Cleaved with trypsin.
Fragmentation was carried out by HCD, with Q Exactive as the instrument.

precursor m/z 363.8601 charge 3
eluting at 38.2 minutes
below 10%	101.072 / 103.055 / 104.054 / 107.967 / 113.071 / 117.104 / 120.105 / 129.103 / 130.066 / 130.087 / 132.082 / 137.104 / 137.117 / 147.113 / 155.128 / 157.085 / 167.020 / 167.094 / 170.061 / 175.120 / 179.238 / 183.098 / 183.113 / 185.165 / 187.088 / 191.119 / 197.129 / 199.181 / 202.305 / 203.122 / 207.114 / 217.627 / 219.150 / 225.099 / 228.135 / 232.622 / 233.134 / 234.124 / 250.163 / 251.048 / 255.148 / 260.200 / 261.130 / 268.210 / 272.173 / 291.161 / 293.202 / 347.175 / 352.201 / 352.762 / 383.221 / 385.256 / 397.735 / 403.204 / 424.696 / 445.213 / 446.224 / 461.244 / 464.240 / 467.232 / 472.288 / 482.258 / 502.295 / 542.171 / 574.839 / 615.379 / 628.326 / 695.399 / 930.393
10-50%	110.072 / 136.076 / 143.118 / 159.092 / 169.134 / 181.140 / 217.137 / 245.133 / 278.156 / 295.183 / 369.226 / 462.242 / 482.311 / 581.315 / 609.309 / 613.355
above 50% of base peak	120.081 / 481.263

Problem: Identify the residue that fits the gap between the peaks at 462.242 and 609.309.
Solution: For a gap of 147.067, the match is phenylalanine (F), with residue mass 147.068.

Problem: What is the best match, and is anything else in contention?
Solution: SR[+6.0201]DPFWNR[+6.0201] (confidence 99%)

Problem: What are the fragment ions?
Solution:
120.081	immonium F
481.263	y3
462.242	b4
159.092	immonium W
295.183	y2
181.140	y1
278.156	y2-NH3
581.315	a5
609.309	b5
233.134	b2-NH3
232.622	y3-NH3 2+
347.175	b3-H2O
464.240	y3-NH3
628.326	y4
250.163	b2
183.098	b3 2+
445.213	b4-NH3

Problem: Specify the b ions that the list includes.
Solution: b2, b3, b4 and b5.

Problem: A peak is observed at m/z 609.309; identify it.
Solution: m/z: 609.309 | Ion: b5 | Description: the first 5 residues (SRDPF), charge 1+